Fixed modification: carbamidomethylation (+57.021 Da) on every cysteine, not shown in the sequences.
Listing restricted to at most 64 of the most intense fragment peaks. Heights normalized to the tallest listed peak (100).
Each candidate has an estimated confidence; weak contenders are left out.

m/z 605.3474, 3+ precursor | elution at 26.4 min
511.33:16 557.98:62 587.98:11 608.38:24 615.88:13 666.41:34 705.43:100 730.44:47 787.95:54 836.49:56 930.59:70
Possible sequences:
#1 AAPDGATATKPKPPPIGPK, probability 0.99
Formula: C82H136N22O24
Explained intensity: 98%
Precursor neutral mass: 1813.020 Da
Residues the ladder does not order: G5-A6, A8-K10, P11-K12, P15-K19
What each peak is: 511.33 [y5], 557.98 [y17+++], 608.38 [y6], 615.88 [y12++], 666.41 [y13++], 705.43 [y7], 730.44 [y15++], 787.95 [y16++], 836.49 [y17++], 930.59 [y9]

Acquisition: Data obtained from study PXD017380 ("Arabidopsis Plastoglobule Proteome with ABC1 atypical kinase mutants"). Source organism: Arabidopsis thaliana. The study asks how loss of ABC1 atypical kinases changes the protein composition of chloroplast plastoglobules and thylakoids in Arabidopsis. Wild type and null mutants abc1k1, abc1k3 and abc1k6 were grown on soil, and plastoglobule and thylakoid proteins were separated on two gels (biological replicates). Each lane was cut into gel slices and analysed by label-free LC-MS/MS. The sample: strain: Col-0; time: 2.5 weeks growth; medium: soil, 16 hour photoperiod. Peptides were produced with trypsin as the protease. Source instrument: Q Exactive.